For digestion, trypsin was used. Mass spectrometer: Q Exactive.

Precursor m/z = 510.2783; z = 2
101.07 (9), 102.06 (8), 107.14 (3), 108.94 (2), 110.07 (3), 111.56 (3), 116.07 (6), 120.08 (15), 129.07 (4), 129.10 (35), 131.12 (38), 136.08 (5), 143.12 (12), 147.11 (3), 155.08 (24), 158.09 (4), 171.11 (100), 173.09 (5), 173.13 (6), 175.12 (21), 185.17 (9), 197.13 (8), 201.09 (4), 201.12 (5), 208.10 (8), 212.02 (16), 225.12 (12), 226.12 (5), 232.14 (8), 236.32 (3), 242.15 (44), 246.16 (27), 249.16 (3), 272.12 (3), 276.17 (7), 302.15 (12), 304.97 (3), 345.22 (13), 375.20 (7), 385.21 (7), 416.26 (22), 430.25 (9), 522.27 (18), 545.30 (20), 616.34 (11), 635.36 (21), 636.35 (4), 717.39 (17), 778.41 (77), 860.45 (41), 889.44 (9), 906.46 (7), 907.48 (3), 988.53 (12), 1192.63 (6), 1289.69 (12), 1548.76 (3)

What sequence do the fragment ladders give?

In neutral form, the 2+ precursor at m/z 510.2783 has a mass of 1018.542 Da.

Take water plus a proton (19.018) as the start and read the y series from the C-terminus:
y1 175.12: +156.10 = R
y2 246.16: +71.04 = A
y3 375.20: +129.04 = E
y4 522.27: +147.07 = F
y5 635.36: +113.09 = L/I
y6 778.41: +143.05 = E(+14.02)
y7 906.46: +128.05 = Q
The whole peptide (MH+) lies 113.09 above the last y ion, matching L/I

b series, N-terminal residue first, counted from a proton (1.007):
b2 242.15: +241.14 = a gap (could be L/I + Q, in either order)
b3 385.21: +143.06 = E(+14.02)

The peptide assignment is IQE[Methyl]LFEAR, for which the calculated mass is 1018.545 Da. The masses do not tell L from I, so that choice is not read from the ladders.

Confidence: very likely
Assigned peaks:
- imm Q, 101.07
- imm E, 102.06
- imm F, 120.08
- y1-NH3+, 158.09
- y1+, 175.12
- b2-NH3+, 225.12
- b2+, 242.15
- y2+, 246.16
- y3+, 375.20
- b3+, 385.21
- y4+, 522.27
- y5+, 635.36
- y6+, 778.41
- y7-NH3+, 889.44
- y7+, 906.46